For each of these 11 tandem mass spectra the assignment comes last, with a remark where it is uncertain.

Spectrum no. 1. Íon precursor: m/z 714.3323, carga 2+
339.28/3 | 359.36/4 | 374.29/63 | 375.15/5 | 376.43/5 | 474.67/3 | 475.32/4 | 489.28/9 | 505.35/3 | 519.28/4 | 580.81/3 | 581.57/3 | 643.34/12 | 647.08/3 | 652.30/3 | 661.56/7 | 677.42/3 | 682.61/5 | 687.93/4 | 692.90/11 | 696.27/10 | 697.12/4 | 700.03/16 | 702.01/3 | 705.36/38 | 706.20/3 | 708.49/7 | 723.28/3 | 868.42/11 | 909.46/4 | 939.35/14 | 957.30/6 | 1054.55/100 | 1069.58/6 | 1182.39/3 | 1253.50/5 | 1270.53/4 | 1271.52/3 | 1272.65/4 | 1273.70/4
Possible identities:
  (tmt)-EC(cam)WYAN(deam)GAAR 0.99
Precursor error: -0.1 ppm
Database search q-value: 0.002
Neutral mass: 1426.650 Da
Peaks accounted for:
b1	359.36
y4	374.29
y4 isotope	375.15
y5	489.28
b2	519.28
a3	677.42
y7	723.28
b4	868.42
y8	909.46
b5	939.35
b6	1054.55
y9	1069.58
b9	1253.50

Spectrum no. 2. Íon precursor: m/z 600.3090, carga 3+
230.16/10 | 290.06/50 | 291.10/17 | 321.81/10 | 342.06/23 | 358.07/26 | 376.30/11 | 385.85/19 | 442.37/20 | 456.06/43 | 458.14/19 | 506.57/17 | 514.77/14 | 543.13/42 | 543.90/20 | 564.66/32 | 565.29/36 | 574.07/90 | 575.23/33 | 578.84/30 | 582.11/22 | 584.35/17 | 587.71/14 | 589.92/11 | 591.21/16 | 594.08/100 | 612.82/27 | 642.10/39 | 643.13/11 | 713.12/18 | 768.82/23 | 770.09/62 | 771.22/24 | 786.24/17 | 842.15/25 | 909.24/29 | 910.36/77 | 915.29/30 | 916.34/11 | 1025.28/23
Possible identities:
  (tmt)-SASVPDELGAWGHSR at M+1 0.99
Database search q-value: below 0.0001
Neutral mass: 1797.905 Da (M+1 peak)
Peaks accounted for:
y7^2	385.85
y8^2 or y12^3	442.37
y4	456.06
b7^2	458.14
y9^2	506.57
b8^2	514.77
b9^2	543.13
y10^2	564.66
b4	574.07
b4 isotope	575.23
b10^2	578.84
prec-H2O^3	594.08
y11^2	612.82
y5	642.10
y5 isotope	643.13
y6	713.12
b13^2	768.82
y7	770.09
y7 isotope	771.22
b6	786.24
b7	915.29
b7 isotope	916.34

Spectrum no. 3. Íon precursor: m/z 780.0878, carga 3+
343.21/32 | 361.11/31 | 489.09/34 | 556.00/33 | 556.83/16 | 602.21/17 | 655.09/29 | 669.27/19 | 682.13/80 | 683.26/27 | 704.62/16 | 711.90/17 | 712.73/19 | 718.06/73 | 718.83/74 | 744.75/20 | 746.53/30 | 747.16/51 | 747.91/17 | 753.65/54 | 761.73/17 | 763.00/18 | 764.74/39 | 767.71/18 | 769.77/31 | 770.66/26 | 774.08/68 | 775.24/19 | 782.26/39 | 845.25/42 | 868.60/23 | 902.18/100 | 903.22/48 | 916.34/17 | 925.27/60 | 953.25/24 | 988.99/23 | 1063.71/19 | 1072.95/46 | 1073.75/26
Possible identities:
  (tmt)-IPLEVPVDEDVGAN(deam)GLQSVR at M+1 0.40
Neutral mass: 2337.242 Da (M+1 peak)
Peaks accounted for:
b1	343.21
y3	361.11
y4	489.09
y5	602.21
b10^2	669.27
b4	682.13
b4 isotope	683.26
b11^2	718.83
b12^2	747.16
b13^2	782.26
y8	845.25
b15^2	868.60
y9	902.18
y9 isotope	903.22
b16^2	925.27
b17^2 or y19-H2O^2	988.99
b19-H2O^2	1072.95

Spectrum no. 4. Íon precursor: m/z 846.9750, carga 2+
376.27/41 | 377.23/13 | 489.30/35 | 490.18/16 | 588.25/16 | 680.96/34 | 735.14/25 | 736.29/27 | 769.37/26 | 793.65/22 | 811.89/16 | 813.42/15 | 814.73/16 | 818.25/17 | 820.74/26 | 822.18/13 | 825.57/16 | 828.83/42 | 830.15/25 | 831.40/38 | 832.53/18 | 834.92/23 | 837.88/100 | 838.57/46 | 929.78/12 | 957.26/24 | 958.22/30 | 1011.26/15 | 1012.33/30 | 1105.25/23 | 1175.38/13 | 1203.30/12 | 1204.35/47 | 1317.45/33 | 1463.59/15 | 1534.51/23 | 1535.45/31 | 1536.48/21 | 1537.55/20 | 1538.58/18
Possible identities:
  (tmt)-SNSYFEFVLK(tmt) at M+1 0.99
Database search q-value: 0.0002
Neutral mass: 1691.935 Da (M+1 peak)
Peaks accounted for:
y1	376.27
y1 isotope	377.23
y2	489.30
y3	588.25
b4	680.96
y4	735.14
b6	957.26
y6	1011.26
b8	1203.30

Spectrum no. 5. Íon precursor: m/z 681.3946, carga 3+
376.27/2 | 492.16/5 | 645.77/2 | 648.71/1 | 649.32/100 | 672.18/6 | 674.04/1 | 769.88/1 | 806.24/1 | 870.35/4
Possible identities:
  (tmt)-EAGVVNGDPVSLGIQK(tmt) at M+1 0.60
Neutral mass: 2041.162 Da (M+1 peak)
Peaks accounted for:
y1	376.27

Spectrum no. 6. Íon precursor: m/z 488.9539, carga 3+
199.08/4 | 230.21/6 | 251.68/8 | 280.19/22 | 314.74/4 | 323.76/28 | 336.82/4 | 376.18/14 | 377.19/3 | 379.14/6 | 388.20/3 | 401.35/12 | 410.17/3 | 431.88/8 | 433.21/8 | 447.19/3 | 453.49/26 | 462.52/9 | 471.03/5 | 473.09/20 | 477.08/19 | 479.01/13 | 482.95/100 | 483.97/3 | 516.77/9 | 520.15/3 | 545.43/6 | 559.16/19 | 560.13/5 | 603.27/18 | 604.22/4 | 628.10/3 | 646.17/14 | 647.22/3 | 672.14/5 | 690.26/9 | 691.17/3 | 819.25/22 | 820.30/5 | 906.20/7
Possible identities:
  (tmt)-FLLSESGS(-h2o)GK(tmt) 0.85
Precursor error: +0.6 ppm
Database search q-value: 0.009
Neutral mass: 1463.840 Da
Peaks accounted for:
y3^2	251.68
y4^2	280.19
y5^2	323.76
y1	376.18
y6-H2O^2	379.14
y6^2	388.20
b5-H2O^2	401.35
b5^2	410.17
y7^2	431.88
y2	433.21
b6^2	453.49
b7-H2O^2 or b2-NH3	473.09
y8-H2O^2	479.01
prec-H2O^3	482.95
b8^2	516.77
y4	559.16
y4 isotope	560.13
b3	603.27
b3 isotope	604.22
y5	646.17
y5 isotope	647.22
b4	690.26
b4 isotope	691.17
b5	819.25
b5 isotope	820.30
b6	906.20

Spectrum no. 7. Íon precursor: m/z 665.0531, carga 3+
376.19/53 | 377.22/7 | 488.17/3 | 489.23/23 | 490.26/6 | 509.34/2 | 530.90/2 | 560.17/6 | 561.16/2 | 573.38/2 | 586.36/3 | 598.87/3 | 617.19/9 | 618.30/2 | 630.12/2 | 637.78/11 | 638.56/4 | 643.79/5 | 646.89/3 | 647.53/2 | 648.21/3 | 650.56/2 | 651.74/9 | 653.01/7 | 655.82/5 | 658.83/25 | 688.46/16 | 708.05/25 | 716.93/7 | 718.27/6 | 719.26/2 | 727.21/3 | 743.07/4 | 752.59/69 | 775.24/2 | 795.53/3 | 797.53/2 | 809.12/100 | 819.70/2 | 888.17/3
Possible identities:
  (tmt)-EGVFIIEQETGAIK(tmt) at M+1 0.99
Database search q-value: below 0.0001
Neutral mass: 1992.137 Da (M+1 peak)
Peaks accounted for:
y1	376.19
y1 isotope	377.22
y7^2	488.17
y2	489.23
y2 isotope	490.26
y3	560.17
y3 isotope	561.16
y4	617.19
y4 isotope	618.30
b9^2	637.78
prec-H2O^3	658.83
b10^2	688.46
b11-H2O^2	708.05
y5	718.27
y5 isotope	719.26
b12^2	752.59
b5	775.24
b13^2	809.12

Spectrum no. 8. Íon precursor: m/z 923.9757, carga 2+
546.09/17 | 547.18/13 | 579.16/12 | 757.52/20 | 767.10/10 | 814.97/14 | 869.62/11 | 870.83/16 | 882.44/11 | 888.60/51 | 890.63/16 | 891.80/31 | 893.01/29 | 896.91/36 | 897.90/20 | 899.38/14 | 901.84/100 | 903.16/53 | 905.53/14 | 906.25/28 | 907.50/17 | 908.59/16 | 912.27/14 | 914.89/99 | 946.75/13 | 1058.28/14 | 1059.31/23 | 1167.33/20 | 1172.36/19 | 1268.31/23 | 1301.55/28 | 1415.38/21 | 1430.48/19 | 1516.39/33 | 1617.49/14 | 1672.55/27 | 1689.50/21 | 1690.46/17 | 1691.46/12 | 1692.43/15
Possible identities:
  (tmt)-TTFTSYQ(deam)LEELER 0.45
Neutral mass: 1845.937 Da
Peaks accounted for:
y4	546.09
b3	579.16
b5	767.10
b6-H2O	912.27
prec-H2O^2	914.89
b7	1059.31
y9	1167.33
b8	1172.36
y10	1268.31
b9	1301.55
y11	1415.38
b10	1430.48
y12	1516.39
b12	1672.55

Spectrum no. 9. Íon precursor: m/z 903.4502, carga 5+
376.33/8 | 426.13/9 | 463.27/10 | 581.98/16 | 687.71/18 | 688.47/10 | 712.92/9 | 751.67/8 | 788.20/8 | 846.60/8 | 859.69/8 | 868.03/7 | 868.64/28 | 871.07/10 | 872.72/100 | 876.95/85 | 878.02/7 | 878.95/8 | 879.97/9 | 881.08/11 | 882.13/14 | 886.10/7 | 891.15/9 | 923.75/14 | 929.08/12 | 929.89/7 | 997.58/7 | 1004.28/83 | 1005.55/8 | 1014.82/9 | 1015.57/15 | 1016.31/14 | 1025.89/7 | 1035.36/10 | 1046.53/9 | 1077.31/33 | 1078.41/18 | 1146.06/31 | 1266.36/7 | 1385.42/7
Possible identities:
  (tmt)-EAQETC(cam)EPEAQPLEQGAAEEVELPGTEERPVLSSQSK(tmt) at M+2 0.90
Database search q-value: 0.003
Neutral mass: 4512.215 Da (M+2 peak)
Peaks accounted for:
y1	376.33
y2	463.27
b5	788.20
y14^2	872.72
y23^3	891.15
y15^2	929.08
y26^3	1004.28
y27^3	1046.53
b7	1077.31
b7 isotope	1078.41
y30^3	1146.06

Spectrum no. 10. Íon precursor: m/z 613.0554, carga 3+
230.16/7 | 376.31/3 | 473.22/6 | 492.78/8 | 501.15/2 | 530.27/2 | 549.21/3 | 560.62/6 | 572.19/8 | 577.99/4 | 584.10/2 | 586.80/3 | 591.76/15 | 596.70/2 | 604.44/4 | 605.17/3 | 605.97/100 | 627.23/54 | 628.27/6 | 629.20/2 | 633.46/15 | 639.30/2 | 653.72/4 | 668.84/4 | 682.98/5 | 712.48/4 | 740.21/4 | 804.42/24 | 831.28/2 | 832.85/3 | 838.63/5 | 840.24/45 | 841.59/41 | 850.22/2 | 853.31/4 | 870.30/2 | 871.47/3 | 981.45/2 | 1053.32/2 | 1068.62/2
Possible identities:
  (tmt)-PSSAPALK(tmt)PGPK(tmt) 0.99
Precursor error: +0.1 ppm
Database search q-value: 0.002
Neutral mass: 1836.144 Da
Peaks accounted for:
y2	473.22
y5^2	492.78
b3	501.15
y3	530.27
y6^2	549.21
b4	572.19
b8^2	605.97
y4	627.23
y4 isotope	628.27
y8^2	633.46
y9^2	668.84
b10^2	682.98
y10^2	712.48
b6	740.21
b7	853.31

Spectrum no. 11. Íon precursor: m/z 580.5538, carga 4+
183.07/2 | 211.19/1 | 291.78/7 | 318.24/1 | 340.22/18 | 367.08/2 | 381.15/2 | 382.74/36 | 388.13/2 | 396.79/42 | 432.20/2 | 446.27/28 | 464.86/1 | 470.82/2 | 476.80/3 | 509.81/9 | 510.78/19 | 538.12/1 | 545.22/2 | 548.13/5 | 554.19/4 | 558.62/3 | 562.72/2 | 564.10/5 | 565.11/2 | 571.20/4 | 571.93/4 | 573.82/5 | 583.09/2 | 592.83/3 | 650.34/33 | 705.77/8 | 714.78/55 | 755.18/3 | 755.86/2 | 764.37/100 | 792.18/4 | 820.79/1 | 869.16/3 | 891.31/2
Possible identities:
  (tmt)-HTNPIVEN(deam)GQTHPC(cam)QK(tmt) 0.95
Precursor error: +0.8 ppm
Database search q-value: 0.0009
Neutral mass: 2318.186 Da
Peaks accounted for:
b3^2	291.78
b4^2	340.22
b5^2	396.79
b6^2	446.27
b7^2	510.78
a3	554.19
y8^2	592.83
y9^2	650.34
y10-H2O^2	705.77
y10^2	714.78
y11^2	764.37

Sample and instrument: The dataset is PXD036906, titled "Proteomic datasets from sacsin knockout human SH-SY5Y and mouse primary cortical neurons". Source species: Mus musculus. Lysates acetone precipitated, reduced, alkylated, trypsin digested, TMT labelled and mixed, high pH reversed-phase fractionated into 24 concatenated fractions; nanoLC C18 on Orbitrap Fusion Lumos in SPS-MS3 mode. Protein cleavage by trypsin. For these spectra the fragmentation method was CID. Expect fragment mass errors of up to 0.5 m/z.